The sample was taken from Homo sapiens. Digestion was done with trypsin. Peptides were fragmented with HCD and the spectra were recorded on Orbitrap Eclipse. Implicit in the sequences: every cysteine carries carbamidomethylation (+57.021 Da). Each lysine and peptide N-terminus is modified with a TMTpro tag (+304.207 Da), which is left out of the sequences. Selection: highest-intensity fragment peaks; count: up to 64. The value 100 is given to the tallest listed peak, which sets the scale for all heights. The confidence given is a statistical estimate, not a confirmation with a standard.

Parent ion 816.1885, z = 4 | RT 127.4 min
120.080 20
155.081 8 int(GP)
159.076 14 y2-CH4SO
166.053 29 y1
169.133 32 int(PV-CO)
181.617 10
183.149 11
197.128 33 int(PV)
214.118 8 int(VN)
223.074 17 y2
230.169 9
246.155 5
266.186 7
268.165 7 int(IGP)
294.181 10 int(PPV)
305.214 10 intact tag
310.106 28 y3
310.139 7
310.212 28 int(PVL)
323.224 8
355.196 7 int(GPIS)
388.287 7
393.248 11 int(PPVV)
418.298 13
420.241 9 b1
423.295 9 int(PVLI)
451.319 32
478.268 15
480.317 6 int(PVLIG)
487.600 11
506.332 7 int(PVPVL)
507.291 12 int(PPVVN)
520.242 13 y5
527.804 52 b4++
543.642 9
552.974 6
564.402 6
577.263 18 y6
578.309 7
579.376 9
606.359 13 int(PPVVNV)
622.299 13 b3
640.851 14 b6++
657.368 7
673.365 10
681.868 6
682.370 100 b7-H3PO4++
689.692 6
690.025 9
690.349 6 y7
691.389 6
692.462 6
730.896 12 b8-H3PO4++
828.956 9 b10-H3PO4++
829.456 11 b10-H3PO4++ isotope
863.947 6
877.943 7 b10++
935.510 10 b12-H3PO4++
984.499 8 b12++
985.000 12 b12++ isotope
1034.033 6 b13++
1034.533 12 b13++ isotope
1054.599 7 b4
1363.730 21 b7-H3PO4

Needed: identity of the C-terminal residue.
M, methionine.

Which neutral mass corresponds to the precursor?
By the relation M = (m/z − 1.00728) × 4, M is 3260.725 Da.

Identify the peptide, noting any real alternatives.
#1 DSDKPET(ph)PPVVNVPVPVLIGPISGM(ox) (99%)

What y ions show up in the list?
y1, y2, y3, y5, y6 and y7.

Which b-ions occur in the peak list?
b1, b3, b4, b6, b10, b12 and b13.

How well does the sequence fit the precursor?
The m/z should be 816.1889 in theory, so the error is -0.5 ppm.